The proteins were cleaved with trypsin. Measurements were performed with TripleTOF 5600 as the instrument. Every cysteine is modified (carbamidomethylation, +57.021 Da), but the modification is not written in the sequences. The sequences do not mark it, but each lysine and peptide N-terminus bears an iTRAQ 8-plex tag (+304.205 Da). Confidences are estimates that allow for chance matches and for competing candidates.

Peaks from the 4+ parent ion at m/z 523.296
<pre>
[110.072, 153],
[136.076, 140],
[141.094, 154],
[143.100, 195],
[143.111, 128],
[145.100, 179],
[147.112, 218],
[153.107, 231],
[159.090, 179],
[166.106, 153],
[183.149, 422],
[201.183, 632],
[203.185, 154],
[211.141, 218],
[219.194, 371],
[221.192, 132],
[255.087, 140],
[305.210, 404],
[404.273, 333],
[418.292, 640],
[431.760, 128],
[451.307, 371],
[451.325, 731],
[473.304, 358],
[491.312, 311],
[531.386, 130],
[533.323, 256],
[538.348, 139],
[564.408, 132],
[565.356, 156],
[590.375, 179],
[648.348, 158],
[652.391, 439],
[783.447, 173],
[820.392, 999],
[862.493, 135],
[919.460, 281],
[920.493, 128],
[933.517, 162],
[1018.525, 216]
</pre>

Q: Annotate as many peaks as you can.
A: y1 451.307, y2 565.356, y3 652.391, y5(2+) 431.760, b1 418.292, b2 533.323, b3 648.348, b5 820.392, b6 919.460, b7 1018.525, tag ion 305.210

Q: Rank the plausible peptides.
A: LDDGDVVPLPISNK
Conf.: 0.99

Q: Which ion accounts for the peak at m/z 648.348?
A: m/z 648.348 is b3: the first 3 residues (LDD), charge 1+.

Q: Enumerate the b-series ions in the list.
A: b1, b2, b3, b5, b6 and b7.